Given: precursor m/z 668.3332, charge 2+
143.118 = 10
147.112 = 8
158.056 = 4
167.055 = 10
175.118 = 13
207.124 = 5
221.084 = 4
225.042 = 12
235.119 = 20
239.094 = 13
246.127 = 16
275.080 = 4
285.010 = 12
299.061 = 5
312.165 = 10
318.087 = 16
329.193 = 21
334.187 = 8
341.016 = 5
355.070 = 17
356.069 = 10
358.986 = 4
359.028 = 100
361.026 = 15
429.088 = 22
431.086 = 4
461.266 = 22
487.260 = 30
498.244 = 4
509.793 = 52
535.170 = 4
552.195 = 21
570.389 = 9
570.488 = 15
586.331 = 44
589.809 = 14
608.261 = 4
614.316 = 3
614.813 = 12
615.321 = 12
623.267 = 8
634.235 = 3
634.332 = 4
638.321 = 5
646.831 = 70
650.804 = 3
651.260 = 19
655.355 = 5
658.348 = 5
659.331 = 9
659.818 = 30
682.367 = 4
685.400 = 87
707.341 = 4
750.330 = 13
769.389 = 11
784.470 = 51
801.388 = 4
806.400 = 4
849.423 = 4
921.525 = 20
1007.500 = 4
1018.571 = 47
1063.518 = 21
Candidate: [Carbamyl]-NC[Carbamidomethyl]PHVVVGTPGR
Estimated confidence: 0.99
Mods: carbamylation on the N-terminus and carbamidomethylation on C2 | Chemical formula: C55H90N20O17S | Calculated mass: 1334.6514 Da | Explained intensity: 54% | Protein: ATP-dependent RNA helicase DDX39A (DDX39A, O00148) | Organism: Homo sapiens
Assignments:
143.118 = 10 (?)
147.112 = 8 (?)
158.056 = 4 (b1)
167.055 = 10 (?)
175.118 = 13 (y1)
207.124 = 5 (internal PH-CO)
221.084 = 4 (?)
225.042 = 12 (?)
235.119 = 20 (internal PH)
239.094 = 13 (?)
246.127 = 16 (?)
275.080 = 4 (?)
285.010 = 12 (?)
299.061 = 5 (?)
312.165 = 10 (y3-NH3)
318.087 = 16 (b2)
329.193 = 21 (y3)
334.187 = 8 (internal PHV)
341.016 = 5 (?)
355.070 = 17 (?)
356.069 = 10 (?)
358.986 = 4 (?)
359.028 = 100 (?)
361.026 = 15 (?)
429.088 = 22 (?)
431.086 = 4 (?)
461.266 = 22 (y9²⁺)
487.260 = 30 (y5)
498.244 = 4 (?)
509.793 = 52 (y10²⁺)
535.170 = 4 (b4-NH3)
552.195 = 21 (b4)
570.389 = 9 (?)
570.488 = 15 (?)
586.331 = 44 (y6)
589.809 = 14 (y11²⁺)
608.261 = 4 (?)
614.316 = 3 (?)
614.813 = 12 (?)
615.321 = 12 (?)
623.267 = 8 (a5)
634.235 = 3 (b5-NH3)
634.332 = 4 (?)
638.321 = 5 (?)
646.831 = 70 (?)
650.804 = 3 (?)
651.260 = 19 (b5)
655.355 = 5 (?)
658.348 = 5 (?)
659.331 = 9 (precursor-H2O²⁺)
659.818 = 30 (precursor-NH3²⁺)
682.367 = 4 (?)
685.400 = 87 (y7)
707.341 = 4 (?)
750.330 = 13 (b6)
769.389 = 11 (?)
784.470 = 51 (y8)
801.388 = 4 (?)
806.400 = 4 (?)
849.423 = 4 (?)
921.525 = 20 (y9)
1007.500 = 4 (?)
1018.571 = 47 (y10)
1063.518 = 21 (?)

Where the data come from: Sample organism: Homo sapiens. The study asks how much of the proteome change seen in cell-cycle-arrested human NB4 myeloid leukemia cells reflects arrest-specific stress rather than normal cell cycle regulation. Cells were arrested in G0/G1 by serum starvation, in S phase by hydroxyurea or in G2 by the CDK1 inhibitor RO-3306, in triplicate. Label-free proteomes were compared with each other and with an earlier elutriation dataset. Experimental condition: strain: NB4; material: cells; medium: RPMI-1640; method: label-free nanoLC-MS/MS, Q Exactive, Top10 HCD. The digest was prepared with trypsin. How were the ions fragmented? By HCD.